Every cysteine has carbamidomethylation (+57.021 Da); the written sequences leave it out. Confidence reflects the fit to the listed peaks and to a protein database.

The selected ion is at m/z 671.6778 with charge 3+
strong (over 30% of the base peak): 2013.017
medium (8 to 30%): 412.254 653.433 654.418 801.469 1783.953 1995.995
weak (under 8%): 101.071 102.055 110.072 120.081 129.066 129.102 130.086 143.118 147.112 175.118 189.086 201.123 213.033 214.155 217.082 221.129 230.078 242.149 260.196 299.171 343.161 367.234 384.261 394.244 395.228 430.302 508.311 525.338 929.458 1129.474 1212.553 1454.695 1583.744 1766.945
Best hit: NDENIRQINDLSAQRAR, 0.20; alternatively NDENLRQLNDLSAQRAR, 0.20; alternatively NDENLRQINDLSAQRAR, 0.20; alternatively anything else, 0.40
Mass alone cannot separate the I and L versions.
Neutral mass: 2012.012 Da
Fragment assignments, taking the likeliest candidate: y1+ at 175.118 | y7+ at 801.469 | y15+ at 1783.953 | b2+ at 230.078 | b10+ at 1212.553 | y15-NH3+ at 1766.945 | precursor+ at 2013.017 | immonium Q at 101.071 | immonium E at 102.055

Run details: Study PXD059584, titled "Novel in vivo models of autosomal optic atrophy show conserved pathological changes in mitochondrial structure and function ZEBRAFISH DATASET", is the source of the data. The biological material was derived from Danio rerio. Conditions of this sample: material: larval heads. The digestion used trypsin. The experiment used Q Exactive as its mass spectrometer. Fragment m/z values are singly charged equivalents where a charge could be assigned, and as recorded otherwise.